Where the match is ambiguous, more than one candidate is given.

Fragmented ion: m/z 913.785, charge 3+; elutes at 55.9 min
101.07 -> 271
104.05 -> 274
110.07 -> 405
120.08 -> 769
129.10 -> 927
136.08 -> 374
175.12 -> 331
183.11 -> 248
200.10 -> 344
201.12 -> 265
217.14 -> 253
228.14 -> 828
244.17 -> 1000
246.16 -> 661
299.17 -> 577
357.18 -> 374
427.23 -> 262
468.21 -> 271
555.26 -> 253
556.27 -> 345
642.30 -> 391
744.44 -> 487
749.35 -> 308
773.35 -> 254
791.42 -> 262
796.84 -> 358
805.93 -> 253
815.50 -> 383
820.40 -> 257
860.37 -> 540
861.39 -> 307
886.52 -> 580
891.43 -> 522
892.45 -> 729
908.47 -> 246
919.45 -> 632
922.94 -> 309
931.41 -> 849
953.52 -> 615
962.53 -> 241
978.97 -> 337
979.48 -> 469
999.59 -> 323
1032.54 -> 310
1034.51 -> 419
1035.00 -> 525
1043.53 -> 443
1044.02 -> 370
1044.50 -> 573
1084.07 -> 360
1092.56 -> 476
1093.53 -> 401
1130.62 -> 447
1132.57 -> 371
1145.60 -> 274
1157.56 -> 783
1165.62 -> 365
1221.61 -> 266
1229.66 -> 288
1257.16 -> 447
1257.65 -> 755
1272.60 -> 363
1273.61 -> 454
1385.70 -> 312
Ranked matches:
* GAVAQEVQIEDDVLDLLASMSHGDAR: firm
Chemical formula: C114H187N33O43S
Calculated monoisotopic mass: 2738.3181 Da
Bonds covered: 15 of 25
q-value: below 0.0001
Protein: Replication-associated recombination protein A (DVU_1686, Q72BF0)
Protein positions: 156-181
Residues the ladder does not order: G1-V3, V7-Q8, I9-V13, S19-M20, H22-D24
Fragment annotation: 101.07 [a2] | 104.05 [immonium M] | 110.07 [immonium H] | 175.12 [y1] | 228.14 [b3] | 246.16 [y2] | 299.17 [b4] | 357.18 [QEV internal] | 427.23 [b5] | 555.26 [y5] | 556.27 [b6] | 642.30 [y6] | 860.37 [y8] | 931.41 [y9] | 978.97 [y18++] | 979.48 [y18++ iso1] | 1044.50 [y10] | 1157.56 [y11] | 1272.60 [y12] | 1273.61 [y12 iso1] | 1385.70 [y13]

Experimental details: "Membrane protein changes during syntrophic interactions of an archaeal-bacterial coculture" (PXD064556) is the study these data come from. Species in the dataset: Nitratidesulfovibrio vulgaris str. Hildenborough and Methanococcus maripaludis S2. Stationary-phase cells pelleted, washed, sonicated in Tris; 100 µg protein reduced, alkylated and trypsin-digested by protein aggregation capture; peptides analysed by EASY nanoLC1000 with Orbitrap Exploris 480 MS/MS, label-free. Sample details: material: whole cells; medium: CCMA medium, anaerobic, 37 °C; time: stationary phase. Peptides were generated by digestion with trypsin. The measurements used Orbitrap Exploris 480 as the mass spectrometer and HCD for fragmentation.